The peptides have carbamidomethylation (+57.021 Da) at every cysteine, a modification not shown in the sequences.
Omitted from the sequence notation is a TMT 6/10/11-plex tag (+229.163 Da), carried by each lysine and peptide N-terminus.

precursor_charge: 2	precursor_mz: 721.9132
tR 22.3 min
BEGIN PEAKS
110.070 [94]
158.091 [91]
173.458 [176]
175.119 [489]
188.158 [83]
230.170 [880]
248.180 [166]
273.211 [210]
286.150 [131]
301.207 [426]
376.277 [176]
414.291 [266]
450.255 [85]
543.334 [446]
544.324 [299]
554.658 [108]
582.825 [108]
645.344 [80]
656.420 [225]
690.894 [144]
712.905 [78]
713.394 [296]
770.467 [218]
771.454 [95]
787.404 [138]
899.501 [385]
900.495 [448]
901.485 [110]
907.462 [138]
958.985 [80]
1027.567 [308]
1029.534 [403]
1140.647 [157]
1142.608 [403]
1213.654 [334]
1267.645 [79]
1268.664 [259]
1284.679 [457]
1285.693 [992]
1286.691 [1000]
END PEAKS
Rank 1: AIELNEQLQR
Assignment confidence: firm, 99%
Chemical formula: C59[13C]4H108N17[15N]O20
Calculated monoisotopic mass: 1441.8092 Da
Mass error: +1.8 ppm
Share of listed intensity explained: 57%
Bond coverage: 9 of 9
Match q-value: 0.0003
Neutral mass: 1441.812 Da
Assigned peaks:
ion	m/z
tag ion	230.17
y1	175.12
y7	900.50
b3	543.33
b1	301.21
y8	1029.53
y9	1142.61
b6	899.50
b7	1027.57
y4	544.32
prec-17^2+	713.39
b2	414.29
b4	656.42
b5	770.47
a1	273.21
b8	1140.65
y6	787.40
y2-17	286.15
y1-17	158.09
prec-18^2+	712.91

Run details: Source species: Arabidopsis thaliana. Sample details: material: seedling. Cleavage enzyme: trypsin. Run on Q Exactive, fragmented with HCD.